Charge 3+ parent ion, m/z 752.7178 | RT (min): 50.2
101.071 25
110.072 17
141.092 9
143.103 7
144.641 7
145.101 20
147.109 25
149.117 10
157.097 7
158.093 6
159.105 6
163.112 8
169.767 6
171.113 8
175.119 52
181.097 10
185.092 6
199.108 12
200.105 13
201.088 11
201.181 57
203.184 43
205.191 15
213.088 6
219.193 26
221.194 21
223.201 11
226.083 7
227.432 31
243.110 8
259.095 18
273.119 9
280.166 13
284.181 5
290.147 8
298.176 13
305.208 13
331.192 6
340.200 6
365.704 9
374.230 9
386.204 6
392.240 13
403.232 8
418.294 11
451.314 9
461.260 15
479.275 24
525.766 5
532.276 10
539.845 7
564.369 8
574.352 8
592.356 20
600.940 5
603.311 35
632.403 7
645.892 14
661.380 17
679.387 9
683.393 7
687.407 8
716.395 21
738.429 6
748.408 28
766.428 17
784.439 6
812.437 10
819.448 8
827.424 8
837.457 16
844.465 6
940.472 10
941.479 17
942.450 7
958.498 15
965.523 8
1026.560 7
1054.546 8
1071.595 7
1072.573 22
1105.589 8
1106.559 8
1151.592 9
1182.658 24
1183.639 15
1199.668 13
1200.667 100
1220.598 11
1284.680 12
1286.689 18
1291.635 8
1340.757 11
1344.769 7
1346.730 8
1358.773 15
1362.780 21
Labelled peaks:
101.071 imm(Q)
158.093 y_1-NH3
175.119 y_1
273.119 y_2-NH3
290.147 y_2
386.204 y_3-NH3
392.240 b_1
403.232 y_3
461.260 b_2-H2O
479.275 b_2
532.276 y_4
564.369 a_3
574.352 b_3-H2O
592.356 b_3
603.311 y_5
661.380 b_4-H2O
679.387 b_4
716.395 y_6
738.429 a_5
748.408 b_5-H2O
766.428 b_5
819.448 b_6-H2O
827.424 y_7-NH3
837.457 b_6
844.465 y_7
940.472 y_8-H2O
941.479 y_8-NH3
958.498 y_8
965.523 b_7
1151.592 b_9
1220.598 y_10
1291.635 y_11
Candidates, best first:
1. (+304.21)-SSLSSAQADFNQLAELDR, high, 99%
Modifications: an iTRAQ 8-plex tag on the N-terminus
Formula: C88[13C]7H154N27[15N]O35
Theoretical neutral mass: 2255.1337 Da
Explained intensity: 34%
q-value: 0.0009
Observed mass: 2255.132 Da

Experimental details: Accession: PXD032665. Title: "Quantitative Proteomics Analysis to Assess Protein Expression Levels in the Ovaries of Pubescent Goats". Taxonomy: Capra hircus. Experimental condition: strain: Anhui white goat; material: ovary; itraq mix: prepubertal and pubertal ovaries. Proteolysis: trypsin. Which instrument? Q Exactive HF.